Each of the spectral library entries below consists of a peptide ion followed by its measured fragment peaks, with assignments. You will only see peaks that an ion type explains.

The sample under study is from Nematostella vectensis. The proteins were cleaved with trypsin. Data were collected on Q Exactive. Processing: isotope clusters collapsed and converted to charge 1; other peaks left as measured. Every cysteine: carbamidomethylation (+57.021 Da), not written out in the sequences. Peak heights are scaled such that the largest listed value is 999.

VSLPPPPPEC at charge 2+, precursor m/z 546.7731
84.045 13 immonium E-H2O
86.097 999 immonium L/I
102.056 13 immonium E
133.043 47 immonium C(cam)
169.097 18 b2-H2O
173.128 20 int. SL-CO
179.049 205 y1
187.108 41 b2
195.113 50 int. PP
201.123 16 int. SL
227.103 21 int. PE
282.180 72 b3-H2O
290.081 22 y2-H2O
405.141 67 y3
421.209 23 int. PPPE
476.282 12 b5-H2O
502.197 188 y4
518.261 15 int. PPPPE
599.249 132 y5
615.312 48 int. PPPPPE
696.301 97 y6
793.357 68 y7
Certainty: 99%